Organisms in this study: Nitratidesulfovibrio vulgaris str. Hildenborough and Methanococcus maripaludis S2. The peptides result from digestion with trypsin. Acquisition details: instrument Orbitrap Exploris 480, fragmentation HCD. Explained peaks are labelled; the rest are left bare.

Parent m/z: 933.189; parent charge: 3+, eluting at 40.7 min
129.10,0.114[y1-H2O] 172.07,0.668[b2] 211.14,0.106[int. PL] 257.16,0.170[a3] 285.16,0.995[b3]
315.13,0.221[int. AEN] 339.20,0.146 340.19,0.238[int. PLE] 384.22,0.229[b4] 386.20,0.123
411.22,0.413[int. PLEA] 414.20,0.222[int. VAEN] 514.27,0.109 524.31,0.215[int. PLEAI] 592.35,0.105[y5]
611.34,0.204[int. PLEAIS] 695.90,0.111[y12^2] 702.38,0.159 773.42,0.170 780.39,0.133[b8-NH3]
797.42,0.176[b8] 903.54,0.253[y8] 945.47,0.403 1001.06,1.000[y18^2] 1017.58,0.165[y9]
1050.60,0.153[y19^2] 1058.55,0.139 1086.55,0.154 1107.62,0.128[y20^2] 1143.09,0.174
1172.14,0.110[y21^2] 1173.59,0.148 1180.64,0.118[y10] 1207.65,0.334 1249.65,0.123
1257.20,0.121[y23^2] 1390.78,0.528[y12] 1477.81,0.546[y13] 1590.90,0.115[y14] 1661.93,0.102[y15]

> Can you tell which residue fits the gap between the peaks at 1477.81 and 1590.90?
Difference 113.09, in line with leucine or isoleucine (L/I) (residue mass 113.08).

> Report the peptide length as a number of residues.
Its length is 26 residues.

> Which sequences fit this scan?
{"GNLVAENVPLEAISPLYNPTIKSMVK": "high"}

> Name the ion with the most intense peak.
m/z 1001.06, ion y18^2, the last 18 residues (PLEAISPLYNPTIKSMVK), charge 2+.

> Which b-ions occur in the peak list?
b2, b3, b4 and b8.